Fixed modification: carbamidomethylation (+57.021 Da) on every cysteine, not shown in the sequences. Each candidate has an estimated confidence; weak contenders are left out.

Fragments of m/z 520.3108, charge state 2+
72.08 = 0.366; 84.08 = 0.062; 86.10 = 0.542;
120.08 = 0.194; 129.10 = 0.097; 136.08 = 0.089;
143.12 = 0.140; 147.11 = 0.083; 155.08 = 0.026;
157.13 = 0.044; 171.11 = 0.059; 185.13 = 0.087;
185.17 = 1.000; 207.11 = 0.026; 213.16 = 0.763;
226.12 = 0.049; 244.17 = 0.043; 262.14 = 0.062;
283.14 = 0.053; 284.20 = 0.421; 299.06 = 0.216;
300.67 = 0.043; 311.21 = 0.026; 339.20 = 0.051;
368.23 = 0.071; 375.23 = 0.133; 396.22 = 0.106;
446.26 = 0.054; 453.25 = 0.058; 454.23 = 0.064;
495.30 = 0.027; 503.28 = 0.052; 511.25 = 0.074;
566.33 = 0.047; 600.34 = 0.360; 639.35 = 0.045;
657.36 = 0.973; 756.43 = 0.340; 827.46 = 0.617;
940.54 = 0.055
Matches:
1. VLAVGPGALDK (almost certain)
Monoisotopic mass: 1038.6073 Da
Error: -0.3 ppm
Intensity explained: 87%
Protein match: 10 kDa heat shock protein (BJF96_g10250, A0A2J8FH38)
Location: 48-58
Protein's organism: Verticillium dahliae
Observed mass: 1038.607 Da
Stretches of unproven order: none
Peak labels:
72.08 immonium V
84.08 immonium K-NH3
86.10 immonium L/I
129.10 y1-H2O
143.12 internal AV-CO
147.11 y1
155.08 internal GP
157.13 internal LA-CO
171.11 internal AV
185.13 internal LA
185.17 a2
213.16 b2
226.12 internal PGA
262.14 y2
283.14 internal GPGA
284.20 b3
300.67 y6 2+
339.20 internal PGAL
375.23 y3
446.26 y4
454.23 internal PGALD
503.28 y5
600.34 y6
639.35 y7-H2O
657.36 y7
756.43 y8
827.46 y9
940.54 y10

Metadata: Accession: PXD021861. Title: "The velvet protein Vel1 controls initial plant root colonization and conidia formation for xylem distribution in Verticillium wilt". The sample material stems from Verticillium dahliae JR2. The sample: strain: JR2; material: mycelium; medium: potato dextrose medium; time: 72 h growth; extract: GFP-Trap affinity pull-down. enzyme=trypsin. The measurements were made on Q Exactive HF. Note that fragments of known charge are reported as if singly charged.